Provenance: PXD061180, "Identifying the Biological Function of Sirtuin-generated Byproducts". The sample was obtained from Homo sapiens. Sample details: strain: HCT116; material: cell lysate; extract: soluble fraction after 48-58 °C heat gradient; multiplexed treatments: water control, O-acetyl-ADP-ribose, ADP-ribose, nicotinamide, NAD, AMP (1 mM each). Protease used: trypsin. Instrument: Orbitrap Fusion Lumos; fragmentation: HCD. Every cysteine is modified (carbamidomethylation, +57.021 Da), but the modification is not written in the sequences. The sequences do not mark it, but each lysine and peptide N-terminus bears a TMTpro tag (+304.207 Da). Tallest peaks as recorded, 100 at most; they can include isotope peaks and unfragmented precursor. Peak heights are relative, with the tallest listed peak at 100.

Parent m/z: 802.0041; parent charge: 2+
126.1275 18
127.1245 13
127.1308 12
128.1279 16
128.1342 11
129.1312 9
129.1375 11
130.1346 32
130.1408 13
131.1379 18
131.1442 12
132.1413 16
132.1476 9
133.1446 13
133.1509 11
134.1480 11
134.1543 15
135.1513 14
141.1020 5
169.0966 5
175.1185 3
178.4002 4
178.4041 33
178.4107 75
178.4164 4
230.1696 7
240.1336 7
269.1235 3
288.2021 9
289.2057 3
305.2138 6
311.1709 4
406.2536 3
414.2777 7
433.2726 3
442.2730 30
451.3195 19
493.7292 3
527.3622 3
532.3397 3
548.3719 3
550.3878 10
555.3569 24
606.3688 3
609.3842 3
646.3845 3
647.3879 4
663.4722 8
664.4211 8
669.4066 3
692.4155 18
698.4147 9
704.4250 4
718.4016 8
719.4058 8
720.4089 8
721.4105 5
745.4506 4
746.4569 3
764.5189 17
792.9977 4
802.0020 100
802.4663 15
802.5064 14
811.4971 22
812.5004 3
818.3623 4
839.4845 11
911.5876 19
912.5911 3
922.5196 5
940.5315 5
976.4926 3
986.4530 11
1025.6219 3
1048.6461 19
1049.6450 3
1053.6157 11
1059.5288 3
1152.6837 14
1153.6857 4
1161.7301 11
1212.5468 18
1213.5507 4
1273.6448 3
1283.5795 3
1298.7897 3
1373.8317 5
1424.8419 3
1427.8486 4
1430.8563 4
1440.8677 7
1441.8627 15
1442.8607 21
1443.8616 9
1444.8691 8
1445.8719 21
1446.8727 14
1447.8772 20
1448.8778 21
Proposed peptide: HLHFTLVK
Posterior probability: 0.99
PTMs: only the fixed ones | Mass error: +2.1 ppm | Backbone bonds with an ion: 7 of 7 | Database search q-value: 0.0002 | Order not shown by the fragments: none
Peak assignments:
451.3195 y1
550.3878 y2
663.4722 y3
764.5189 y4
911.5876 y5
1048.6461 y6
1161.7301 y7
442.2730 b1
555.3569 b2
692.4155 b3
839.4845 b4
940.5315 b5
1053.6157 b6
1152.6837 b7
922.5196 b5-H2O
414.2777 a1
527.3622 a2
664.4211 a3
1025.6219 a6
792.9977 precursor-H2O^2
802.0020 precursor^2
305.2138 cleaved tag
126.1275 reporter ion
127.1245 reporter ion
127.1308 reporter ion
128.1279 reporter ion
128.1342 reporter ion
129.1312 reporter ion
129.1375 reporter ion
130.1346 reporter ion
130.1408 reporter ion
131.1379 reporter ion
131.1442 reporter ion
132.1413 reporter ion
132.1476 reporter ion
133.1446 reporter ion
133.1509 reporter ion
134.1480 reporter ion
134.1543 reporter ion
135.1513 reporter ion
802.5064 precursor^2 13C
912.5911 y5 13C
1049.6450 y6 13C
1153.6857 b7 13C